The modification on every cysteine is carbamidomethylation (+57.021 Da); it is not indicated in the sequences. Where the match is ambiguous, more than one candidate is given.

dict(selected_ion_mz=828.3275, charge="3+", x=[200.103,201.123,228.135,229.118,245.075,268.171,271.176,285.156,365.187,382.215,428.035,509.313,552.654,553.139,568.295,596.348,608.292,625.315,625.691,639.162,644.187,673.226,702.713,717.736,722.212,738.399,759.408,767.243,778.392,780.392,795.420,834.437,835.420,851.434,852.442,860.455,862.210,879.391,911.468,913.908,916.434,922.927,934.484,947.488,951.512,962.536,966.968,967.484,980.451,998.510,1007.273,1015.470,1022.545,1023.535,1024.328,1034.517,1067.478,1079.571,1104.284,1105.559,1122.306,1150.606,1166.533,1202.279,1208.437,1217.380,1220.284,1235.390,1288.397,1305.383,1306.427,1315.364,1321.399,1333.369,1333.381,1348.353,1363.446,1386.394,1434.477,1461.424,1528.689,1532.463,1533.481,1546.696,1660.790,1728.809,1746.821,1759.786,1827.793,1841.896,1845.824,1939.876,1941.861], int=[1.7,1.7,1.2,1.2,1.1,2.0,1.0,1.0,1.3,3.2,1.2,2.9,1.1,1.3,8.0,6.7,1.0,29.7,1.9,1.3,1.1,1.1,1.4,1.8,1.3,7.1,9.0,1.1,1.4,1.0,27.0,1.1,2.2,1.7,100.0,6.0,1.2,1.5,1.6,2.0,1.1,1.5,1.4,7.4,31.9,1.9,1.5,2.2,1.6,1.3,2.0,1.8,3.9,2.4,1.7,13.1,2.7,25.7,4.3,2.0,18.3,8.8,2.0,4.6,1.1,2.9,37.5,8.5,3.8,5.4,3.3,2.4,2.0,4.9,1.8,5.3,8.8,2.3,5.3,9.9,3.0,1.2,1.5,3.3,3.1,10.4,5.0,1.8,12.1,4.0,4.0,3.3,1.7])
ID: MES[+79.9663]HS[+79.9663]EDEDLAGAVGGLGWNSR[+6.0201] [confident, 99%]
Formula: C89[13C]6H147N29O43P2S
Calculated monoisotopic mass: 2481.9605 Da
Error: +0.1 ppm
Explained intensity: 70%
Bonds covered: 12 of 21
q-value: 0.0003
Protein match: Protein HEXIM2 (HEXIM2, Q96MH2)
Location: 49-70
Protein's organism: Homo sapiens
Neutral mass: 2481.961 Da
Order not fixed by the main ion series: M1-D9, S21-R22
Ions assigned: 200.103 internal AGA, 201.123 internal DL-28, 228.135 internal GAV, 229.118 internal DL, 245.075 internal ED, 268.171 y2, 285.156 internal GAVG, 365.187 y3-17, 382.215 y3, 568.295 y4, 608.292 y5-17, 625.315 y5, 702.713 b11^2, 722.212 b12-18^2, 738.399 y6, 778.392 y7-17, 795.420 y7, 834.437 y8-18, 835.420 y8-17, 852.442 y8, 934.484 y9-17, 951.512 y9, 1007.273 b8-98, 1022.545 y10, 1079.571 y11, 1122.306 b9-98, 1150.606 y12, 1202.279 b9-18, 1220.284 b9, 1235.390 b10-98, 1305.383 a10, 1306.427 b11-98, 1315.364 b10-18, 1333.369 b10, 1363.446 b12-98, 1386.394 b11-18, 1434.477 b13-98, 1461.424 b12, 1532.463 b13

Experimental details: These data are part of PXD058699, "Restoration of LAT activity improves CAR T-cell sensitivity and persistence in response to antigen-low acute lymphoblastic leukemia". Origin (species): Homo sapiens. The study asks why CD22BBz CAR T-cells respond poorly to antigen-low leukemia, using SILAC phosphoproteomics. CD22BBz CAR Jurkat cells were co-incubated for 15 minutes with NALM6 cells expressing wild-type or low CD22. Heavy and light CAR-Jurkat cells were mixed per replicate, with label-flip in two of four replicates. Proteolysis was carried out with trypsin. Source instrument: Q Exactive HF-X. Note that fragments of known charge are reported as if singly charged.